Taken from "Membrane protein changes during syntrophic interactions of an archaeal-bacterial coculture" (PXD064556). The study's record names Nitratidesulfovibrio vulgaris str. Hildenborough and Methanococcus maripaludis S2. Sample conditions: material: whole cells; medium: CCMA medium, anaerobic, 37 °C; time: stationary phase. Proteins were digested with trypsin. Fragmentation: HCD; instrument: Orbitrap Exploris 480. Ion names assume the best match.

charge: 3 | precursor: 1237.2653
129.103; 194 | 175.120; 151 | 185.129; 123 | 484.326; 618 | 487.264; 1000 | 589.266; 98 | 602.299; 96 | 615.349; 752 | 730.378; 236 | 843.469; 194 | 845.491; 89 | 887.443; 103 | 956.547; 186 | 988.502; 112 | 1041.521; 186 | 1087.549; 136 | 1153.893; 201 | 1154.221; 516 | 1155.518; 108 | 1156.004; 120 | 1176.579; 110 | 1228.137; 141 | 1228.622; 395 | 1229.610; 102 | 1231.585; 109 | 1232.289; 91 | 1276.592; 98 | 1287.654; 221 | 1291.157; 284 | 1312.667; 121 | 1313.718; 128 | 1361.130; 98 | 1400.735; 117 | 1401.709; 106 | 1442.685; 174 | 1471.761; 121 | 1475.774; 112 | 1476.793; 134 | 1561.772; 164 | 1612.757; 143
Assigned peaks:
- y1 +R, 175.120
- y5, 487.264
- y6 +D, 602.299
- y8 +WV, 887.443
- y9 +T, 988.502
- y10 +V, 1087.549
- y12 +AE, 1287.654
- y13 +I, 1400.735
- y14 +A, 1471.761
- y30+++, 1153.893
- b19++, 1155.518
- precursor-NH3+++, 1231.585
- y30+++ isotope, 1154.221
Call: YSPGFFKYYENDADQYLHAIAEVTWVDPSAGR - 90%
Explained intensity: 37%
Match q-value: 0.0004
Source protein: PilZ domain-containing protein (DVU_0240, Q72FH3)
Neutral mass: 3708.774 Da
Order taken from the database: Y1-S2, P3-H18, A21-E22, W25-V26, P28-G31